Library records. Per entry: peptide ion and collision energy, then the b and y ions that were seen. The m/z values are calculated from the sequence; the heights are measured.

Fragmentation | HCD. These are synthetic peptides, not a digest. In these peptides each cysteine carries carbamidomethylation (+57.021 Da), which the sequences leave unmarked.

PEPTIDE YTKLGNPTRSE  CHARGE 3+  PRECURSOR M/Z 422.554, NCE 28
148.060 17 y1
235.092 17 y2
265.118 77 b2
295.151 907 y5++
339.184 18 b6++
352.172 10 y6++
391.194 80 y3
393.213 20 b3
437.225 4 y8++
492.241 288 y4
501.272 274 y9++
506.297 32 b4
516.285 5 b9++
551.796 601 y10++
563.319 204 b5
589.294 999 y5
677.362 70 b6
703.337 27 y6
760.358 121 y7
873.442 152 y8
875.462 6 b8

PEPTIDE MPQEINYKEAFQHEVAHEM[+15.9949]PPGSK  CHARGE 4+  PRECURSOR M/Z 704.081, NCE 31
147.113 246 y1
229.101 191 b2
234.145 102 y2
357.159 223 b3
388.219 98 y4
449.708 127 y8++
485.272 621 y5
486.202 222 b4
534.761 120 y10++
537.252 77 y14+++
539.589 121 b13+++
560.931 110 y15+++
602.787 93 b10++
603.946 91 y16+++
632.307 365 y6
639.305 130 b16+++
646.644 111 y17+++
667.812 639 y12++
676.321 90 b11++
684.991 122 b17+++
728.006 144 b18+++
731.841 146 y13++
739.013 253 y19+++
776.707 238 y20+++
805.375 221 y14++
808.880 167 b13++
819.722 446 y21+++
840.894 380 y15++
862.408 541 y22+++
894.759 999 y23+++
898.409 271 y8
905.415 594 y16++
958.454 268 b16++
969.446 297 y9
969.462 297 y17++
1050.994 170 y18++
1068.514 172 y10

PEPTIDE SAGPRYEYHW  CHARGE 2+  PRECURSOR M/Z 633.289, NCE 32
159.076 50 b2
205.097 134 y1
342.156 185 y2
469.252 18 b5
505.219 28 y3
531.244 166 b9++
554.254 27 y8++
761.358 564 b7
797.325 31 y5
924.421 999 b8
1061.480 204 b9
1107.501 24 y8